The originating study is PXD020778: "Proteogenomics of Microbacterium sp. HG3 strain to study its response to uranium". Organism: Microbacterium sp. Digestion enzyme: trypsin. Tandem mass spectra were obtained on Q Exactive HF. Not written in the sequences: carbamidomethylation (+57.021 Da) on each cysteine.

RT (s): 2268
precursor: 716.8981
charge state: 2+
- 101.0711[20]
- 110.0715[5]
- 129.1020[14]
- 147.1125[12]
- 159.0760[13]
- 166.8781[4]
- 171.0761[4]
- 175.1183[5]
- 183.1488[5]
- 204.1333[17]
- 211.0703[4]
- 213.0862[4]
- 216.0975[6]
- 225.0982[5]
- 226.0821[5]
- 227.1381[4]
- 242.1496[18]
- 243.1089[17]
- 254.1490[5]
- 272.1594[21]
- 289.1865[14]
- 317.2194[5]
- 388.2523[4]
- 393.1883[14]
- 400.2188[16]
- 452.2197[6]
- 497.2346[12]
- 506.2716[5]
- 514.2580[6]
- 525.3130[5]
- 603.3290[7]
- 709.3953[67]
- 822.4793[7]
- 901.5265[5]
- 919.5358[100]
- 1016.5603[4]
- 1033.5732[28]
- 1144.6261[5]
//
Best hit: TGLQNPLPSHALGK, 0.99
Formula: C63H105N19O19; Calculated monoisotopic mass: 1431.7834 Da; Explained intensity: 84%; Precursor neutral mass: 1431.782 Da; Stretches of unproven order: T1-G2, P8-S9
Annotation: 101.0711 Q immonium, 110.0715 H immonium, 129.1020 y1-H2O, 147.1125 y1, 159.0760 b2, 204.1333 y2, 225.0982 int. SH, 242.1496 int. LQ, 243.1089 int. QN, 254.1490 b3-H2O, 272.1594 b3, 317.2194 y3, 388.2523 y4, 393.1883 int. PSHA, 400.2188 b4, 497.2346 b5-NH3, 506.2716 int. PSHAL, 514.2580 b5, 525.3130 y5, 709.3953 y7, 822.4793 y8, 901.5265 y9-H2O, 919.5358 y9, 1033.5732 y10